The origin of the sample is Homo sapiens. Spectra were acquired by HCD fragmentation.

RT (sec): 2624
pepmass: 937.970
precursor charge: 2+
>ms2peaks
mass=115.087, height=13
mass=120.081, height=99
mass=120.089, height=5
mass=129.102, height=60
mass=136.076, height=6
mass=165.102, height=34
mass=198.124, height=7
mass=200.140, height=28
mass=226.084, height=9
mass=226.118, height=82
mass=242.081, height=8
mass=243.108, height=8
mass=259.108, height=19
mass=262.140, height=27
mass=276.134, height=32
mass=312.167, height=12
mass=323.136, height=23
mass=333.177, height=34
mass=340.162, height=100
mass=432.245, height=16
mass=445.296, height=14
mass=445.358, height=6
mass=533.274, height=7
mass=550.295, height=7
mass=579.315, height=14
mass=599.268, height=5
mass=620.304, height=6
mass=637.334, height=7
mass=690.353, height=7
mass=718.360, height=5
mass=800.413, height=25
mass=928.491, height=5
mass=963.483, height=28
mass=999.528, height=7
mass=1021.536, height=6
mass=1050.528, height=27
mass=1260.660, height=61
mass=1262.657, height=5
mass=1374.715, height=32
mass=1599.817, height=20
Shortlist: {"FQPQNPLSGAQQFVAKD": "secure"}
PTMs: none; Chemical formula: C84H127N23O26; Monoisotopic mass: 1873.9323 Da; Species: Homo sapiens
Fragment annotation: immonium F 120.081, QP-CO internal 198.124, AK internal 200.140, QP internal 226.118, QN internal 243.108, b2-NH3 259.108, y2 262.140, b2 276.134, y3 333.177, PQN internal 340.162, y4 432.245, PQNPL internal 550.295, y5 579.315, PQNPLS internal 637.334, y6-NH3 690.353, y15 2+ 800.413, y9 963.483, y10 1050.528, y12 1260.660, y13 1374.715, y15 1599.817